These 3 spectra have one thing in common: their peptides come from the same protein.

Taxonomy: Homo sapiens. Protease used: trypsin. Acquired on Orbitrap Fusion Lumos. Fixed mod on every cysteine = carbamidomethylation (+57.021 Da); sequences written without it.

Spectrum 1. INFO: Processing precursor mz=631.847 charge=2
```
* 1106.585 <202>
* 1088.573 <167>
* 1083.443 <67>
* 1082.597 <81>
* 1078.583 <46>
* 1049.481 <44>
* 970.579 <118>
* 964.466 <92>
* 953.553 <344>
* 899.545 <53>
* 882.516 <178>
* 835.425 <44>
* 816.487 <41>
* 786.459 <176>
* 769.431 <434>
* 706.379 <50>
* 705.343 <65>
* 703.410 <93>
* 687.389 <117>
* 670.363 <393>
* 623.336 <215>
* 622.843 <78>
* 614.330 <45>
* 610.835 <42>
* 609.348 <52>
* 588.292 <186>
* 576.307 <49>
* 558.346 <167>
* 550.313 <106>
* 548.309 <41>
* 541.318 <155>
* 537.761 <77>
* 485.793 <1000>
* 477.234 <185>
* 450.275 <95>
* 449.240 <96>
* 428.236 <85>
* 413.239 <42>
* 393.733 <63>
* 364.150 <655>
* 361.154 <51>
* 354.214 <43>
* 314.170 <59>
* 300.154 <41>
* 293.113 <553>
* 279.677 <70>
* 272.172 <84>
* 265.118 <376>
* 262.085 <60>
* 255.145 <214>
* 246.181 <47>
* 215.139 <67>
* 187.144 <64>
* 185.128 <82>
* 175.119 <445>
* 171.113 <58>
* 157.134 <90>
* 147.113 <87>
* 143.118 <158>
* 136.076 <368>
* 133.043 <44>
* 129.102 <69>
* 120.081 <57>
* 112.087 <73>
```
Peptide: YEALVEINRR
Confidence in the match: firm, 99%
Peak labels:
  112.09 immonium R-NH3
  136.08 immonium Y
  157.13 int AL-CO
  175.12 y_1
  185.13 int AL
  265.12 a_2
  293.11 b_2
  314.17 int EAL
  364.15 b_3
  393.73 y_6++
  413.24 int EALV
  428.24 y_3-NH3
  449.24 a_4
  450.28 y_7++
  477.23 b_4
  485.79 y_8++
  541.32 y_4-NH3
  548.31 a_5
  550.31 y_9++
  558.35 y_4
  576.31 b_5
  622.84 prec-H2O++
  623.34 prec-NH3++
  670.36 y_5-NH3
  687.39 y_5
  705.34 b_6
  769.43 y_6-NH3
  786.46 y_6
  882.52 y_7-NH3
  899.55 y_7
  953.55 y_8-NH3
  970.58 y_8
  1082.60 y_9-NH3
  1088.57 b_9

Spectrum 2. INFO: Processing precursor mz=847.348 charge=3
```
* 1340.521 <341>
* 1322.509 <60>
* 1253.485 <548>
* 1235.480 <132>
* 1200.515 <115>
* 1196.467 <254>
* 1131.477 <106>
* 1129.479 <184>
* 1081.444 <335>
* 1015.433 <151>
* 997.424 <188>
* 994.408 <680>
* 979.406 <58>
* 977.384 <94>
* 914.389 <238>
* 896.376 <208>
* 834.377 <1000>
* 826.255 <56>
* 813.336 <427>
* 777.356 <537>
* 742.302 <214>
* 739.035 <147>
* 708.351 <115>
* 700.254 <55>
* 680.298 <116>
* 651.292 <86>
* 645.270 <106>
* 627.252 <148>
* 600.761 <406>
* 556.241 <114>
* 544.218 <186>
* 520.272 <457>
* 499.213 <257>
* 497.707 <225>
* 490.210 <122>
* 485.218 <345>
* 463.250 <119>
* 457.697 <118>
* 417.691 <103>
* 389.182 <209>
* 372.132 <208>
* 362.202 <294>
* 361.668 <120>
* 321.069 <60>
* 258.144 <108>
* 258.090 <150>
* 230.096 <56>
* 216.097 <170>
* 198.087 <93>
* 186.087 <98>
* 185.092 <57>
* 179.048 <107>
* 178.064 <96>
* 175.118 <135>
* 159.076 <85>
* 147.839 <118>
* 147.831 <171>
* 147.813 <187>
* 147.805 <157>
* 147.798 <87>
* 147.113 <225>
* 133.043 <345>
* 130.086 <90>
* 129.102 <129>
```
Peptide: LPCNPCATTNASGN[Deamidated]SCGPCGTSQK
Confidence in the match: firm, 98%
Peak labels:
  129.10 y_1-H2O
  130.09 y_1-NH3
  133.04 immonium C(cam)
  147.11 y_1
  159.08 int AS
  186.09 int NA
  198.09 int TN-H2O
  216.10 int TN
  230.10 int PC-CO
  258.09 int PC
  258.14 y_2-NH3
  362.20 y_3
  372.13 int PCN
  389.18 y_7++
  417.69 y_8++
  463.25 y_4
  485.22 b_4
  497.71 y_9++
  520.27 y_5
  627.25 y_12++
  645.27 int PCATTN
  680.30 y_6
  700.25 int PCNPCA
  742.30 b_6
  777.36 y_7
  813.34 b_7
  834.38 y_8
  896.38 b_8-H2O
  914.39 b_8
  977.38 y_9-NH3
  994.41 y_9
  997.42 b_9-H2O
  1015.43 b_9
  1081.44 y_10
  1129.48 b_10
  1196.47 y_11
  1200.52 b_11
  1235.48 y_12-H2O
  1253.49 y_12
  1322.51 y_13-H2O
  1340.52 y_13

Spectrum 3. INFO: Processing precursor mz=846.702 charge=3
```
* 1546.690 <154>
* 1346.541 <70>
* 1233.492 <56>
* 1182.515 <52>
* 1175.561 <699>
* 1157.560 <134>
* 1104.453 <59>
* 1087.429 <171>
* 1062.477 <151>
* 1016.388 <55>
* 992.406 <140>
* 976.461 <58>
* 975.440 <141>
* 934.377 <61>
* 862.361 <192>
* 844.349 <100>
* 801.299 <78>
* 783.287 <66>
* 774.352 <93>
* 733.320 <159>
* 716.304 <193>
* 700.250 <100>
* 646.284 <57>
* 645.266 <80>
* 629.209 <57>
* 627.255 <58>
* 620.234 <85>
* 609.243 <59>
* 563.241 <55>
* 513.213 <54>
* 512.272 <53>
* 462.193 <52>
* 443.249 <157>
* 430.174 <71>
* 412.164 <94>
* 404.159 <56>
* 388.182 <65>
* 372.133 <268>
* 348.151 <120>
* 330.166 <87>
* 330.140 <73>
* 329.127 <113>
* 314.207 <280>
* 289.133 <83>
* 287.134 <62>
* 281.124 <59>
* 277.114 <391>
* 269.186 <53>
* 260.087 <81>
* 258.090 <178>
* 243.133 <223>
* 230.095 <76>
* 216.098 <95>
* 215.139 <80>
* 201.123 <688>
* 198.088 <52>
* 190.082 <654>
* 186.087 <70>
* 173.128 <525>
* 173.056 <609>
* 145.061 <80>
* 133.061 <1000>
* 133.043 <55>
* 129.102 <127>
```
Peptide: SLLESEDCKLPCNPCATTNASGN
Confidence in the match: firm, 99%
Peak labels:
  133.04 immonium C(cam)
  133.06 y_1
  145.06 int SG
  173.06 y_2-NH3
  173.13 a_2
  186.09 int NA
  190.08 y_2
  198.09 int TN-H2O
  201.12 b_2
  215.14 int LE-CO
  216.10 int TN
  230.10 int PC-CO
  243.13 int LE
  258.09 int PC
  260.09 y_3-NH3
  277.11 y_3
  287.13 int TNA
  289.13 int CK
  314.21 b_3
  329.13 int PCA
  330.14 y_4-H2O
  330.17 int LES
  348.15 y_4
  372.13 int PCN
  388.18 int ATTN
  404.16 int DCK
  430.17 int PCAT
  443.25 b_4
  462.19 y_5
  512.27 b_5-H2O
  563.24 y_6
  645.27 int PCATTN
  646.28 y_7-H2O
  700.25 int PCNPCA
  774.35 b_7
  934.38 b_8
  992.41 y_10
  1062.48 b_9
  1157.56 b_10-H2O
  1175.56 b_10
  1546.69 b_13

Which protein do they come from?
Keratin, type I cuticular Ha4 (KRT34, O76011).

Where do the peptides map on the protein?
YEALVEINRR (232-241), SLLESEDCKLPCNPCATTNASGN (358-380), LPCNPCATTNASGNSCGPCGTSQK (367-390).

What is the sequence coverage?
Coverage 11% (43/394 residues).